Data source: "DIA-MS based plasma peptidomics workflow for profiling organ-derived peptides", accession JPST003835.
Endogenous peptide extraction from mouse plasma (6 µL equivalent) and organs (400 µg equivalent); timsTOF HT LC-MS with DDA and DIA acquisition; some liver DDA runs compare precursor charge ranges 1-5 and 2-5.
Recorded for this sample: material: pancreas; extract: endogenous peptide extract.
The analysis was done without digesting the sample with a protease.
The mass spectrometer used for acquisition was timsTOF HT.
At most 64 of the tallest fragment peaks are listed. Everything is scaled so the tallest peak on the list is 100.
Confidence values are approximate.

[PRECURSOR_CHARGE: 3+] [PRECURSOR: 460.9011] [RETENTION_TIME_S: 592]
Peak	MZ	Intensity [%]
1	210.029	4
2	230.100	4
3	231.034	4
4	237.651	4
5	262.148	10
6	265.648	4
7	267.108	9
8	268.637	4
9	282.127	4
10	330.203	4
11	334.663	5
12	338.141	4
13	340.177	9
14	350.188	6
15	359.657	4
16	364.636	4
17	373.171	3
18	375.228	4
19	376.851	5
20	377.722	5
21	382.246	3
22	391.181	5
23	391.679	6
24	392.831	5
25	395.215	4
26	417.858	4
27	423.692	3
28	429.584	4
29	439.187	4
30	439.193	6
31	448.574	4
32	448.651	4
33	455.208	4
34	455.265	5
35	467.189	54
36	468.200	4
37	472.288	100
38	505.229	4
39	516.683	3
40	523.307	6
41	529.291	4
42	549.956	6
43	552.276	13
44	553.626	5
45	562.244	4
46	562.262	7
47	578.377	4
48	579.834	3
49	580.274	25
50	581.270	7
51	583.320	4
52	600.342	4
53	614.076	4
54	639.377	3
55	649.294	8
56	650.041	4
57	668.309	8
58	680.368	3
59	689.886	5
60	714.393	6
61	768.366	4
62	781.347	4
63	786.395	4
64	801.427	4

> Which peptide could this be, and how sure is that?
1) HEAEISNQPLSR, 99%

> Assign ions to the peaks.
  472.288 y4+
  467.189 b4+
  580.274 b5+
  552.276 a5+
  262.148 y2+
  267.108 b2+
  649.294 b6-H2O+
  562.262 b5-H2O+
  439.193 a4+
  714.393 y6+
  455.265 y4-NH3+
  391.181 b7++
  801.427 y7+
  455.208 b8++
  600.342 y5+
  781.347 b7+
  583.320 y5-NH3+
  338.141 b3+
  375.228 y3+

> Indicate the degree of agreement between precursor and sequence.
Computed m/z 460.9004, giving +1.5 ppm error.

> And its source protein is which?
CUB and zona pellucida-like domain-containing protein 1 (Cuzd1, P70412), residues 557 to 568.

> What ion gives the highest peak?
The peak at m/z 472.288 is assigned to y4+, which represents the last 4 residues (PLSR), charge 1+.

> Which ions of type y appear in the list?
y2, y3, y4, y5, y6 and y7.